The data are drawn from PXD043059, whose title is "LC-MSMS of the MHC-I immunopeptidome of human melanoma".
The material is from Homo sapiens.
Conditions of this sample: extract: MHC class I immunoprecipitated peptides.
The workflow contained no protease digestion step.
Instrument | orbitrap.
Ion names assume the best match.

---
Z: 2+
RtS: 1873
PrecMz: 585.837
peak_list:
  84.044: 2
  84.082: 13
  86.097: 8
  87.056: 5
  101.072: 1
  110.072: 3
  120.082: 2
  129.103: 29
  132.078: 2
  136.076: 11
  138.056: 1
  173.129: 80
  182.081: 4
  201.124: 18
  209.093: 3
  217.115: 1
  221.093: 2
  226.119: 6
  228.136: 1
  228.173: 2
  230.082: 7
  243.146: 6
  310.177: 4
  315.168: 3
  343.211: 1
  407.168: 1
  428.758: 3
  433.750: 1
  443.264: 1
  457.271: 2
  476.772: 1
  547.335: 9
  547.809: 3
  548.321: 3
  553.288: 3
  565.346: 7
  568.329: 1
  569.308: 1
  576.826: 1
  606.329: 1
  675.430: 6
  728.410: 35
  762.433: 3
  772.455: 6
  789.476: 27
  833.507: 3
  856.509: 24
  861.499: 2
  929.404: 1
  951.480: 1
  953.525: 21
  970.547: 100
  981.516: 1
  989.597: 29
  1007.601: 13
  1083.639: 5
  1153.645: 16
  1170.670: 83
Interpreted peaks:
immonium K-NH3: 84.082
immonium L/I: 86.097
immonium N: 87.056
immonium Y: 136.076
a_2: 173.129
y_1: 182.081
b_2: 201.124
int(IN): 228.136
int(VK): 228.173
int(NK): 243.146
y_2: 310.177
b_3: 315.168
y_6^2: 428.758
b_4: 443.264
y_4-H2O: 547.335
y_4-NH3: 548.321
y_4: 565.346
p-H2O^2: 576.826
b_5: 606.329
y_5: 728.410
b_6: 762.433
a_7: 833.507
y_6: 856.509
b_7: 861.499
y_7-NH3: 953.525
y_7: 970.547
b_8: 989.597
y_8: 1083.639
p: 1170.670
Potential peptides:
1. SINKYRVKY - 99%
Mods: none | Formula: C54H87N15O14 | Monoisotopic mass: 1169.6557 Da | Backbone bonds with an ion: 8 of 8 | From protein: Paired amphipathic helix protein Sin3a (SIN3A, Q96ST3) | Location: 1258-1266 | Taxon: Homo sapiens | Measured neutral mass: 1169.659 Da